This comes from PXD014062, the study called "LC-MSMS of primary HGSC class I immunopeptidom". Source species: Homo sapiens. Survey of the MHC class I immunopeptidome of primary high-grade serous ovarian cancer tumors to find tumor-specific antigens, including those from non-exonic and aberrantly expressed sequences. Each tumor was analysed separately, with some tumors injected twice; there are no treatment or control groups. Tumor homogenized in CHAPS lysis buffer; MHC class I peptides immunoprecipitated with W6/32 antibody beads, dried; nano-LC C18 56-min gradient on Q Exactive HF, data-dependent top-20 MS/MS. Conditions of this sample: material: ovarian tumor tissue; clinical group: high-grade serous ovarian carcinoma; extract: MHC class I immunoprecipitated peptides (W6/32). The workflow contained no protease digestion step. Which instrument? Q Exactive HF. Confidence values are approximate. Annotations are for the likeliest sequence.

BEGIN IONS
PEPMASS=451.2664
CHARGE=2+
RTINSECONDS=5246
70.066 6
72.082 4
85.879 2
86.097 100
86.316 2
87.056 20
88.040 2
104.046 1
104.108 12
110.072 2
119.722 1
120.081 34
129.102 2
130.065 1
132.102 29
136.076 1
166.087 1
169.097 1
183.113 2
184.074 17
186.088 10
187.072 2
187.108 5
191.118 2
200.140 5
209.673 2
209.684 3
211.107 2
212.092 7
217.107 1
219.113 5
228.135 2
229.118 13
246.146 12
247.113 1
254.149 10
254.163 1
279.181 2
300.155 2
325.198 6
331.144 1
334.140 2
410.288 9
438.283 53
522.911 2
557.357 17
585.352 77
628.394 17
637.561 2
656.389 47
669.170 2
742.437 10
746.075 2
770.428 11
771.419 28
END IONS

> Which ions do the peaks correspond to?
- 132.102: y1
- 246.146: y2
- 254.163: b2
- 325.198: b3
- 438.283: b4
- 585.352: b5
- 656.389: b6
- 770.428: b7
- 228.135: y2-H2O
- 229.118: y2-NH3
- 300.155: y3-NH3
- 410.288: a4
- 557.357: a5
- 628.394: a6
- 742.437: a7
- 169.097: internal PA
- 186.088: internal AN
- 191.118: internal FA-CO
- 219.113: internal FA
- 70.066: immonium P
- 86.097: immonium L/I
- 87.056: immonium N
- 120.081: immonium F

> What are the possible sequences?
RPALFANL
P(correct): 0.99
Alternative assignments: none found

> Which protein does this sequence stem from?
Myb-binding protein 1A (MYBBP1A, Q9BQG0), residues 130 to 137.

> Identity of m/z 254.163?
The peak at m/z 254.163 comes from b2, that is, the first 2 residues (RP), charge 1+.

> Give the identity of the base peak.
You are looking at immonium L/I at m/z 86.097, which corresponds to the immonium ion of leucine or isoleucine.